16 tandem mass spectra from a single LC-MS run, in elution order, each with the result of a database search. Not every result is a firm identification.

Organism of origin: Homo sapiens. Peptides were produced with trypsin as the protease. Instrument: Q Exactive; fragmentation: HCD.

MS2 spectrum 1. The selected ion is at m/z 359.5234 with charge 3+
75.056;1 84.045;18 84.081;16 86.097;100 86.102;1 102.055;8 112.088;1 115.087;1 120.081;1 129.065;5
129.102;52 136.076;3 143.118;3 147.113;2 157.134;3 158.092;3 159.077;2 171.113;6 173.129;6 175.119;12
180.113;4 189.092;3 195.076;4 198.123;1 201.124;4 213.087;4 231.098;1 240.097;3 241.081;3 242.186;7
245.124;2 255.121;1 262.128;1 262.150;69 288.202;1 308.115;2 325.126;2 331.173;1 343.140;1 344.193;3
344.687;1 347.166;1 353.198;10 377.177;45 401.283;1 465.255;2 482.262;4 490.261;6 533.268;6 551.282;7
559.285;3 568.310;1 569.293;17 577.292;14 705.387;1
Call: EQ(+0.98)IKSLN(+0.98)SR - 0.90
Calculated monoisotopic mass: 1075.5510 Da; Mass error: -2.4 ppm; Observed mass: 1075.548 Da
Assigned peaks:
ion	m/z
y1	175.119
y2	262.150
y3	377.177
y3(2+)	189.092
y4	490.261
y5	577.292
y6	705.387
y6(2+)	353.198
y1-NH3	158.092
y2-NH3	245.124
y5-H2O	559.285
y6-H2O(2+)	344.193
y6-NH3(2+)	344.687
y8-H2O(2+)	465.255
b2-H2O	241.081
b4-H2O	482.262
b5-H2O	569.293
a1	102.055
a2	231.098
SL-CO internal	173.129
SL internal	201.124
IK internal	242.186
imm E-H2O	84.045
imm K-NH3	84.081
imm L/I	86.097
imm R-NH3	112.088

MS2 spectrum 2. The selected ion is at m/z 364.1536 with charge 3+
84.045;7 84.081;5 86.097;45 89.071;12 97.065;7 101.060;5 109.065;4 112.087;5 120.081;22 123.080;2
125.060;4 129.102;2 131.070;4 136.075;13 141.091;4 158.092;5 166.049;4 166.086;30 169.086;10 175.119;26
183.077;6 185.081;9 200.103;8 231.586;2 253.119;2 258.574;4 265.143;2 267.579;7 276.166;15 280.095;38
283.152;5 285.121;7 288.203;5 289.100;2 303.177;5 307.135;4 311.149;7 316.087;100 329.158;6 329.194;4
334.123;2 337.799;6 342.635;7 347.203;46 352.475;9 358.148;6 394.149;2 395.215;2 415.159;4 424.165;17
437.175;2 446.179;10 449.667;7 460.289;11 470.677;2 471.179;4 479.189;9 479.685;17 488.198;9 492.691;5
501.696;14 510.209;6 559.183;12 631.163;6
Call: AQYDDIATR, carrying a calcium ion in place of two protons (+37.947 Da) at an undetermined site - 0.90
Observed mass: 1089.439 Da
Assigned peaks:
ion	m/z
y1	175.119
y2	276.166
y3	347.203
y4	460.289
y5(2+)	307.135
y7(2+)	446.179
y8(2+)	510.209
b2	200.103
b5	631.163
y1-NH3	158.092
y3-H2O	329.194
y7-H2O(2+)	437.175
y8-NH3(2+)	501.696
b2-NH3	183.077
p-H2O(3+)	358.148
imm Q-NH3	84.045
imm L/I	86.097
imm R-NH3	112.087
imm Y	136.075

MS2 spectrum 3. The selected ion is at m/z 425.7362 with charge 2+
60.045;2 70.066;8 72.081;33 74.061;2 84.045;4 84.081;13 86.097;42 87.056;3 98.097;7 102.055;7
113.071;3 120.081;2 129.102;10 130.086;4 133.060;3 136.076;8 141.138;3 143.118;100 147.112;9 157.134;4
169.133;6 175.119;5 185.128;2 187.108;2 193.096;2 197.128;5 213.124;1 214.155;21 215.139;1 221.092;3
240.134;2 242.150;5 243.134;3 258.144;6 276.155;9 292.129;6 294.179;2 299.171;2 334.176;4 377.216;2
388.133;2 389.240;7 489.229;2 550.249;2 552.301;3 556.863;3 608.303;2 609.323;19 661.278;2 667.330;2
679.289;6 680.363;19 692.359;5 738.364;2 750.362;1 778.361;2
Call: (+57.02)-LAGYLEK - 0.85
Calculated monoisotopic mass: 849.4596 Da; Mass error: -2.1 ppm; Observed mass: 849.458 Da
Assigned peaks:
ion	m/z
y1	147.112
y2	276.155
y3	389.240
y4	552.301
y5	609.323
y6	680.363
b2	242.150
b3	299.171
y1-H2O	129.102
y1-NH3	130.086
y2-H2O	258.144
a1	143.118
a2	214.155
GY-CO internal	193.096
LE-CO internal	215.139
GY internal	221.092
LE internal	243.134
AGY internal	292.129
GYL internal	334.176
imm E-H2O	84.045
imm K-NH3	84.081
imm L/I	86.097
imm E	102.055
imm Y	136.076

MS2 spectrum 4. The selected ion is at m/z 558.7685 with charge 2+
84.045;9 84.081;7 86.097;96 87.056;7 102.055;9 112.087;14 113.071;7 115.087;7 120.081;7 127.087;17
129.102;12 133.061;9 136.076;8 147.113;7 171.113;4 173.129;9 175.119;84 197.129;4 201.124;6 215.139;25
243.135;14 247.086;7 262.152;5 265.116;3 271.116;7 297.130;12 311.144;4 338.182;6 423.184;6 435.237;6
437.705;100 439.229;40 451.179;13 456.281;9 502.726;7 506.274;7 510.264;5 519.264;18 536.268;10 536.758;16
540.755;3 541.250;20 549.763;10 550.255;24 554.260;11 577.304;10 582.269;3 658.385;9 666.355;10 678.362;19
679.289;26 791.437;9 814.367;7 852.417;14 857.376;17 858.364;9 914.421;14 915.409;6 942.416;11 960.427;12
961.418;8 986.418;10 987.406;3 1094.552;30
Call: LEGEINTYR and a sodium ion in place of a proton (+21.982 Da), position not fixed by the fragments - 0.90
Observed mass: 1115.522 Da
Assigned peaks:
ion	m/z
y1	175.119
y2	338.182
y3	439.229
y5	666.355
y7(2+)	437.705
b2	243.135
b4	451.179
b8	942.416
y7-NH3	857.376
y8-NH3	986.418
a2	215.139
a4	423.184
a8	914.421
p-H2O(2+)	549.763
p-NH3(2+)	550.255
E(+21.98)I internal	265.116
imm E-H2O	84.045
imm L/I	86.097
imm N	87.056
imm E	102.055
imm R-NH3	112.087
imm Y	136.076

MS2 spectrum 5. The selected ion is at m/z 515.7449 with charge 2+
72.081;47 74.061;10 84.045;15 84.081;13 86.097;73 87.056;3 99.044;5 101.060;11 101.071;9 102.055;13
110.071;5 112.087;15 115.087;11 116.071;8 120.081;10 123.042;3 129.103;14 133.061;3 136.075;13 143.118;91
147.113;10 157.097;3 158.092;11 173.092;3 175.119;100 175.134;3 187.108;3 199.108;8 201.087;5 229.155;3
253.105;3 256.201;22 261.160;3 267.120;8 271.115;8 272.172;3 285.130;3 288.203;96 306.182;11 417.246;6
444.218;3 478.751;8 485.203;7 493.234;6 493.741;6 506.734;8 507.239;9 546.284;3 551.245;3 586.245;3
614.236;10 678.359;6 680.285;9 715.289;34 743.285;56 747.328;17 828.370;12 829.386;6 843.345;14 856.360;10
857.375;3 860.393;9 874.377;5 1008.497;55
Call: none found
Observed mass: 1029.475 Da

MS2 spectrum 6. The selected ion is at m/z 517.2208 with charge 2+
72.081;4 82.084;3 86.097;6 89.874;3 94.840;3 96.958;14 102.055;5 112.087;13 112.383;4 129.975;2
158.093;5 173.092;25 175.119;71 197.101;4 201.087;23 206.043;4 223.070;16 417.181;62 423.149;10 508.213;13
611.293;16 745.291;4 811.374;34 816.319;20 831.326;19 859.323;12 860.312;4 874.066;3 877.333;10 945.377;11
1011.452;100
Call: AEAESWYR, carrying a sodium ion in place of a proton (+21.982 Da) at an undetermined site - 0.30
Observed mass: 1032.427 Da
Assigned peaks:
ion	m/z
y1	175.119
y4	611.293
y6	811.374
b2	223.070
b4	423.149
b7	859.323
y1-NH3	158.093
y7-NH3	945.377
a7	831.326
p-H2O(2+)	508.213
imm E	102.055
imm R-NH3	112.087

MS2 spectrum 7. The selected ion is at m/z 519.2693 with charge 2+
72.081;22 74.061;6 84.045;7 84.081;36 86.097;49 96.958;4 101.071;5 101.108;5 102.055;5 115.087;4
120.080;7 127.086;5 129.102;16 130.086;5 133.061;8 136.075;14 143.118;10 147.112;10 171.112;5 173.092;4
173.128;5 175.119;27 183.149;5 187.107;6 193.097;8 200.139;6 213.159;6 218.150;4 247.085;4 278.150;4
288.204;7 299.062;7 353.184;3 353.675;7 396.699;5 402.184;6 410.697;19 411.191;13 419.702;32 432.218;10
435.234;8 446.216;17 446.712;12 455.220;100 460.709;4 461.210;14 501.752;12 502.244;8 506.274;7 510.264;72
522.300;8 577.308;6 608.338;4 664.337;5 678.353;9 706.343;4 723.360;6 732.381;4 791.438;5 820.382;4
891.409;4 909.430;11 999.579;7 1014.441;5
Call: LVVQIDNAK + a calcium ion in place of two protons (+37.947 Da) (site open) - 0.35
Observed mass: 1036.524 Da
Assigned peaks:
ion	m/z
y1	147.112
y2	218.150
b2	213.159
b6	706.343
b7	820.382
y1-H2O	129.102
y1-NH3	130.086
y2-H2O	200.139
p-H2O(2+)	510.264
imm V	72.081
imm Q-NH3	84.045
imm K-NH3	84.081
imm L/I	86.097
imm Q	101.071
imm K	101.108

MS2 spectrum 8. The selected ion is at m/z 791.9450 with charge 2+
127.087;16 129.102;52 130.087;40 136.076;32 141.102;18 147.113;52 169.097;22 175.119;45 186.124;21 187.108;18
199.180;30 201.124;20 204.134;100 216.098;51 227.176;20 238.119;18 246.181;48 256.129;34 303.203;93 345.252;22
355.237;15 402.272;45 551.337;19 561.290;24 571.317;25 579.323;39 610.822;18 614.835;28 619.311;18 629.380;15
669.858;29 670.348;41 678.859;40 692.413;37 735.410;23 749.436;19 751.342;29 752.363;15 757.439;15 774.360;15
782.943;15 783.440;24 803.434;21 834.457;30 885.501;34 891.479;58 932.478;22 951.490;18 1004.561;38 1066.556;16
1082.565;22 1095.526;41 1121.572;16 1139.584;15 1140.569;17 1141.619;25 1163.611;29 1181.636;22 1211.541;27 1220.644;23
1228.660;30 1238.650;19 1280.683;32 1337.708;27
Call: ILQSHISD(+57.02)TSVVVK - 0.70
Observed mass: 1581.875 Da
Assigned peaks:
ion	m/z
y1	147.113
y2	246.181
y3	345.252
y8	891.479
y9	1004.561
y10	1141.619
y10(2+)	571.317
y11	1228.660
y11(2+)	614.835
y12(2+)	678.859
y13(2+)	735.410
b2	227.176
b3	355.237
b5	579.323
b6	692.413
b8	951.490
b10	1139.584
b11	1238.650
b12	1337.708
y1-H2O	129.102
y1-NH3	130.087
y12-H2O(2+)	669.858
y12-NH3(2+)	670.348
b10-H2O	1121.572
b10-H2O(2+)	561.290
b11-H2O	1220.644
b11-H2O(2+)	610.822
a2	199.180
p-H2O(2+)	782.943
p-NH3(2+)	783.440
SV-H2O internal	169.097
SV internal	187.108
IS internal	201.124
QS internal	216.098

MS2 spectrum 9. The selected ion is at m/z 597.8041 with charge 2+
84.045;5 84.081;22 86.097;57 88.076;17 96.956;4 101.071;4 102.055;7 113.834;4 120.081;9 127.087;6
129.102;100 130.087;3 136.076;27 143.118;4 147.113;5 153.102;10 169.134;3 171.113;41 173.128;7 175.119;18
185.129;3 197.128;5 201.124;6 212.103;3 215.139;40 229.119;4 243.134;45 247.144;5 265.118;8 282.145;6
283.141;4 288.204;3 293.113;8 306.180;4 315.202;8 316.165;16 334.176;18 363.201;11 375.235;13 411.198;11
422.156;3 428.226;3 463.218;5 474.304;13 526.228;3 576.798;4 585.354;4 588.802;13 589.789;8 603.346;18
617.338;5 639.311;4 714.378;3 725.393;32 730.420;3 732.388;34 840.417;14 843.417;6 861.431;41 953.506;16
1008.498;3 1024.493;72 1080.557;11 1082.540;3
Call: (+42.01)-KYEEEVSLR - 0.55 / K(+42.01)YEEEVSLR - 0.30
Too few site-determining ions to place the modification firmly.
Observed mass: 1193.594 Da
Assigned peaks (top candidate):
ion	m/z
y1	175.119
y2	288.204
y3	375.235
y4	474.304
y5	603.346
y6	732.388
y7	861.431
y8	1024.493
b1	171.113
b2	334.176
b3	463.218
y6-H2O	714.378
y7-H2O	843.417
b2-H2O	316.165
a1	143.118
a2	306.180
p-H2O(2+)	588.802
SL-CO internal	173.128
SL internal	201.124
EV internal	229.119
YE-CO internal	265.118
YE internal	293.113
YEE internal	422.156
imm E-H2O	84.045
imm K-NH3	84.081
imm L/I	86.097
imm E	102.055
imm Y	136.076

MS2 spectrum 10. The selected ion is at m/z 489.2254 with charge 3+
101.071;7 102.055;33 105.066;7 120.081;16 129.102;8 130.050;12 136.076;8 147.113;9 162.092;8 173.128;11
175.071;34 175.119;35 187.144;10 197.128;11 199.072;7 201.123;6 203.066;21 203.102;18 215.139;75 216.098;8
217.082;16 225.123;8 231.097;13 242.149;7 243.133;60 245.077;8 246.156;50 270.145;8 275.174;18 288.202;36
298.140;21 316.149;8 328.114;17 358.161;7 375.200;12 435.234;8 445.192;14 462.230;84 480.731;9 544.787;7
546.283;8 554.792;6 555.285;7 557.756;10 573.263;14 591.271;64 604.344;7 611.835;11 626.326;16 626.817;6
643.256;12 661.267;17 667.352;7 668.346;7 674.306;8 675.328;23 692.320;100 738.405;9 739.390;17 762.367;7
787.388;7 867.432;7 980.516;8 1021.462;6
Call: DSLEN(+0.98)TLTESEAR - 0.95
Calculated monoisotopic mass: 1464.6580 Da; Mass error: -2.5 ppm; Observed mass: 1464.654 Da
Assigned peaks:
ion	m/z
y1	175.119
y2	246.156
y3	375.200
y4	462.230
y5	591.271
y6	692.320
b2	203.066
b3	316.149
b4	445.192
b6	661.267
y5-H2O	573.263
y6-H2O	674.306
y7-H2O	787.388
b3-H2O	298.140
b6-H2O	643.256
a2	175.071
SL-CO internal	173.128
TL-CO internal	187.144
TL-H2O internal	197.128
N(+0.98)T-H2O internal	199.072
SL internal	201.123
TE-CO internal	203.102
TL internal	215.139
N(+0.98)T internal	217.082
LE-H2O internal	225.123
TE internal	231.097
LE internal	243.133
EN(+0.98) internal	245.077
LEN(+0.98) internal	358.161
imm E	102.055

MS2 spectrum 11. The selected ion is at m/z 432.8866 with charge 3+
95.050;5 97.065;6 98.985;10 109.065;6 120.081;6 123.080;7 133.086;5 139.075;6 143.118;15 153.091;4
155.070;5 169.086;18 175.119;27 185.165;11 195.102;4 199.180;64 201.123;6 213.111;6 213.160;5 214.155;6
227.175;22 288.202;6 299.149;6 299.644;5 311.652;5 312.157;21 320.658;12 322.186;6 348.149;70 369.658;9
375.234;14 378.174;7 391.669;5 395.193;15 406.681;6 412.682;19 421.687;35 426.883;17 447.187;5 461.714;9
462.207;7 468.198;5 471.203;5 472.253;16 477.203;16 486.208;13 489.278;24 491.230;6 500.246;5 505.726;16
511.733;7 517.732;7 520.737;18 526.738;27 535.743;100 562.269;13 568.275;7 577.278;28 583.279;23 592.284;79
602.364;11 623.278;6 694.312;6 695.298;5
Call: LLVESDINSIR plus a calcium ion in place of two protons (+37.947 Da), site not determined - 0.90
Observed mass: 1295.638 Da
Assigned peaks:
ion	m/z
y1	175.119
y2	288.202
y3	375.234
y4	489.278
y5	602.364
y6(2+)	378.174
y7(2+)	421.687
y8(2+)	486.208
y9(2+)	535.743
y10(2+)	592.284
y10(3+)	395.193
b2	227.175
b6	695.298
y4-NH3	472.253
y6-NH3(2+)	369.658
y7-H2O(2+)	412.682
y8-H2O(2+)	477.203
y9-H2O(2+)	526.738
y10-H2O(2+)	583.279
a2	199.180
p-H2O(3+)	426.883
LV-CO internal	185.165
SI internal	201.123
LV internal	213.160

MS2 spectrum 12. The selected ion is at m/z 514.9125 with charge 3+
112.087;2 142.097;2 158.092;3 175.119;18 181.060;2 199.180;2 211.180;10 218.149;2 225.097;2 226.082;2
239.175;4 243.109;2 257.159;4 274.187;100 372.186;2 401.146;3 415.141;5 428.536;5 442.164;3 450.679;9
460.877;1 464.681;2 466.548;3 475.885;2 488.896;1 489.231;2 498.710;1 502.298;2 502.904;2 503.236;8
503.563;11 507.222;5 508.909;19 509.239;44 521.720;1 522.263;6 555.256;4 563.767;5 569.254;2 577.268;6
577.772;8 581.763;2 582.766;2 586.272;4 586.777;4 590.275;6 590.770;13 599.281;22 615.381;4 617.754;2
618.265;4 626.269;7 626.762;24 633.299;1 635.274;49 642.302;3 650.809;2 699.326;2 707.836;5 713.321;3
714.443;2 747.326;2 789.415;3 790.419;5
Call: QNQEYQVLLDVR and a calcium ion in place of two protons (+37.947 Da), position not fixed by the fragments - 0.90
Observed mass: 1541.716 Da
Assigned peaks:
ion	m/z
y1	175.119
y2	274.187
y4	502.298
y5	615.381
y6	714.443
y9(2+)	586.777
y10(2+)	650.809
y11(2+)	707.836
b2	243.109
y1-NH3	158.092
y2-NH3	257.159
y3-NH3	372.186
y9-H2O(2+)	577.772
y10-NH3(2+)	642.302
y11-NH3(2+)	699.326
b2-H2O	225.097
b2-NH3	226.082
p-H2O(3+)	508.909
p-NH3(3+)	509.239
imm R-NH3	112.087

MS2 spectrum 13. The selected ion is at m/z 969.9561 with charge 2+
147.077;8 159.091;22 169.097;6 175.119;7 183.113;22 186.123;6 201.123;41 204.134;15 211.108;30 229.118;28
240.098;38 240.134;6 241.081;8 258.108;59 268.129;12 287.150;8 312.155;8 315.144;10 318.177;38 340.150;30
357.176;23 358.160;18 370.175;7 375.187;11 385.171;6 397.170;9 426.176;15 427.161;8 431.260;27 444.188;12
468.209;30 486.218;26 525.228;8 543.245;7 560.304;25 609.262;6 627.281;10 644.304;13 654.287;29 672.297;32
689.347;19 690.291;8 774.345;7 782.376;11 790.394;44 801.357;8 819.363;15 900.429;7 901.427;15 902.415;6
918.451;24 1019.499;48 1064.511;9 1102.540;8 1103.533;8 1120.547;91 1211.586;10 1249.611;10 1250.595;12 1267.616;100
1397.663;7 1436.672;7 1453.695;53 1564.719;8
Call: no reliable match
Observed mass: 1937.898 Da

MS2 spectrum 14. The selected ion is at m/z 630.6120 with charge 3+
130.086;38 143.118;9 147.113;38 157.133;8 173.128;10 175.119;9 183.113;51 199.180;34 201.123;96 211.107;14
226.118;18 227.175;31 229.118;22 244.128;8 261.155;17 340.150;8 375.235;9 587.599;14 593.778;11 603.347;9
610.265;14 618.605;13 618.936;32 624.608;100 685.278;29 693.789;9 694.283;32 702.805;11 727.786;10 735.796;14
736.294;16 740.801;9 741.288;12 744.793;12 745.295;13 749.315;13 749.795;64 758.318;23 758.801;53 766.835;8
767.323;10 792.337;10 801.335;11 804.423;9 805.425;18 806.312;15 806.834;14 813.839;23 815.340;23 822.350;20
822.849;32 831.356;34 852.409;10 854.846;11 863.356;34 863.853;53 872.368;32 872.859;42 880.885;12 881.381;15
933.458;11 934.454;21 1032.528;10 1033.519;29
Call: EVEQWFATQTEELNK plus a calcium ion in place of two protons (+37.947 Da), site not determined - 0.40
Observed mass: 1888.814 Da
Assigned peaks:
ion	m/z
y1	147.113
y2	261.155
y11(2+)	702.805
y12(2+)	766.835
y13(2+)	831.356
y14(2+)	880.885
y14(3+)	587.599
b2	229.118
y1-NH3	130.086
y2-NH3	244.128
y11-NH3(2+)	694.283
y12-NH3(2+)	758.318
y13-H2O(2+)	822.350
y13-NH3(2+)	822.849
y14-NH3(2+)	872.368
b2-H2O	211.107
b3-H2O	340.150
a2	201.123
p-H2O(3+)	624.608
y14(2+) 13C	881.381

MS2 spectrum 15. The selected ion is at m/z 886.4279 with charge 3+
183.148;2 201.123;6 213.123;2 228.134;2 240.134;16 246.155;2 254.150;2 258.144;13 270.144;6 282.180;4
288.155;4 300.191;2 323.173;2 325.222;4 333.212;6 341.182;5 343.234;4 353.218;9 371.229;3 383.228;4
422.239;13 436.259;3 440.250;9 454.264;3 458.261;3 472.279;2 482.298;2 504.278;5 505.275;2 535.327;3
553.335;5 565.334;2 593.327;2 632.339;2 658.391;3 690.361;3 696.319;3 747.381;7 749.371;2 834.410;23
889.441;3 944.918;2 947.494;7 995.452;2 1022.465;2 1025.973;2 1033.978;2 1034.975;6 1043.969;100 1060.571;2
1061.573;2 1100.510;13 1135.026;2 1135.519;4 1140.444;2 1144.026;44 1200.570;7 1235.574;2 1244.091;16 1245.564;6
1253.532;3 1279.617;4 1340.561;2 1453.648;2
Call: VASISLPTSC(+47.98)ASAGTQC(+57.02)LISGWGNTK - 0.30
Observed mass: 2656.262 Da
Assigned peaks:
ion	m/z
y7	749.371
y18(2+)	944.918
y19(2+)	995.452
y20(2+)	1043.969
y21(2+)	1100.510
y22(2+)	1144.026
y23(2+)	1200.570
y24(2+)	1244.091
y25(2+)	1279.617
b3	258.144
b4	371.229
b5	458.261
y20-H2O(2+)	1034.975
y22-H2O(2+)	1135.026
y22-NH3(2+)	1135.519
y24-NH3(2+)	1235.574
b3-H2O	240.134
b4-H2O	353.218
b5-H2O	440.250
b6-H2O	553.335
a4	343.234
SI internal	201.123
SIS-H2O internal	270.144
SIS internal	288.155

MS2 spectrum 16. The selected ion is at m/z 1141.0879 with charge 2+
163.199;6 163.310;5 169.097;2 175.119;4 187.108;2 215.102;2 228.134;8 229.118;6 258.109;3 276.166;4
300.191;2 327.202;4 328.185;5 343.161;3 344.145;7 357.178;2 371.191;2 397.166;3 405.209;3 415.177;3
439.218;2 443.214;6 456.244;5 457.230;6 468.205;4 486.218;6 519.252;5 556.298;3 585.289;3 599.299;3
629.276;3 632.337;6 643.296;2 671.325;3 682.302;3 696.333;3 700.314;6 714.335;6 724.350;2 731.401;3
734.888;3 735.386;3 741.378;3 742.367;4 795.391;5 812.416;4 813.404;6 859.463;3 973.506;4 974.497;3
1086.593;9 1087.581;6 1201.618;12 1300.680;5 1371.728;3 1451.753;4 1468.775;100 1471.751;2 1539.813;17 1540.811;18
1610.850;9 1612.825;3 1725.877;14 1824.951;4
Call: LN(+0.98)VEVDAAPAVDLNQVLNETR - 0.95
Calculated monoisotopic mass: 2280.1598 Da; Mass error: +0.7 ppm; Observed mass: 2280.161 Da
Assigned peaks:
ion	m/z
y1	175.119
y2	276.166
y3	405.209
y4	519.252
y5	632.337
y6	731.401
y7	859.463
y8	973.506
y9	1086.593
y10	1201.618
y11	1300.680
y12	1371.728
y13	1468.775
y13(2+)	734.888
y14	1539.813
y15	1610.850
y16	1725.877
y17	1824.951
b2	229.118
b3	328.185
b4	457.230
b5	556.298
b6	671.325
b7	742.367
b8	813.404
y13-NH3	1451.753
b4-H2O	439.218
b7-H2O	724.350
b8-H2O	795.391
a3	300.191
AP internal	169.097
N(+0.98)V-CO internal	187.108
N(+0.98)V internal	215.102
LN internal	228.134
DAA internal	258.109
VLN internal	327.202
DLN internal	343.161
N(+0.98)VE internal	344.145
LNE internal	357.178
N(+0.98)VEV internal	443.214
VLNE internal	456.244
y13(2+) 13C	735.386
y14 13C	1540.811